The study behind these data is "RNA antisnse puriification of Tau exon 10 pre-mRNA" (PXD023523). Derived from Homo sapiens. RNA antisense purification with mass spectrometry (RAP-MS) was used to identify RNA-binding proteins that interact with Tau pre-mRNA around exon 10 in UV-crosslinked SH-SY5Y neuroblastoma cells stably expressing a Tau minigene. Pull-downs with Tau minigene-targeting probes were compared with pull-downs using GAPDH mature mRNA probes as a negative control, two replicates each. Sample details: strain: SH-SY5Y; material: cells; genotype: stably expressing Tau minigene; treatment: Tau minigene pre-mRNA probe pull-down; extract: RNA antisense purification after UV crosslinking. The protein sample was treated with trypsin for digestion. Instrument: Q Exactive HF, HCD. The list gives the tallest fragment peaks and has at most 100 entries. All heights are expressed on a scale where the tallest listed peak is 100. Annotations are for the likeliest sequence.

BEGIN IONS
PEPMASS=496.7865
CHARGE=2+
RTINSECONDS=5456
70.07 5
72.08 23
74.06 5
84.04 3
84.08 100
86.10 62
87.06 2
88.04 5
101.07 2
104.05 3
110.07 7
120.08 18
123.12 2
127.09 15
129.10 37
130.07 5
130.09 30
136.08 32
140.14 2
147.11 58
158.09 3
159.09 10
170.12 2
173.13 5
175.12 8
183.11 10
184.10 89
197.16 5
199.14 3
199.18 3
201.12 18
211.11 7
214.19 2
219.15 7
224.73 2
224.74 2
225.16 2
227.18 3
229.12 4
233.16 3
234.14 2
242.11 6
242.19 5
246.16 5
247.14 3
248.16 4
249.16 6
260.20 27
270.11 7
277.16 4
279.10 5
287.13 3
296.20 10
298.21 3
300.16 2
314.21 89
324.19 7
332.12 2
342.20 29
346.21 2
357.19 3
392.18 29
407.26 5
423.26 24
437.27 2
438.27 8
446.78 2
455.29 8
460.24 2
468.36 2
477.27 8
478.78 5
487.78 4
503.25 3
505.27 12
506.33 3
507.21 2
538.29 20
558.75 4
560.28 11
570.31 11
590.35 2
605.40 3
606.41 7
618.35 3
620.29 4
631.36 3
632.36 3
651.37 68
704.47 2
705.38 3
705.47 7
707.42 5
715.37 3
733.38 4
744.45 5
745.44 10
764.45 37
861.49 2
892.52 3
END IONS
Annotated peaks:
mz,ion
72.08,imm(V)
84.04,imm(E-H2O)
84.08,imm(K-NH3)
86.10,imm(L/I)
88.04,a1
129.10,y1-H2O
130.09,y1-NH3
136.08,imm(Y)
147.11,y1
199.18,internal-LL-CO
201.12,a2
211.11,b2-H2O
227.18,internal-LL
229.12,b2
314.21,a3
324.19,b3-H2O
342.20,b3
392.18,internal-EVY
437.27,b4-H2O
455.29,b4
487.78,prec-H2O 2+
505.27,internal-IEVY
538.29,y4
651.37,y5
764.45,y6
What it could be: {"DLLIEVYK": 0.90}
Modifications: none
Monoisotopic mass: 991.5590 Da
Share of listed intensity explained: 59%
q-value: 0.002
Protein: Cyclic AMP-dependent transcription factor ATF-5 (ATF5, Q9Y2D1)
Organism: Homo sapiens
Measured neutral mass: 991.558 Da
Stretches of unproven order: D1-L2, E5-Y7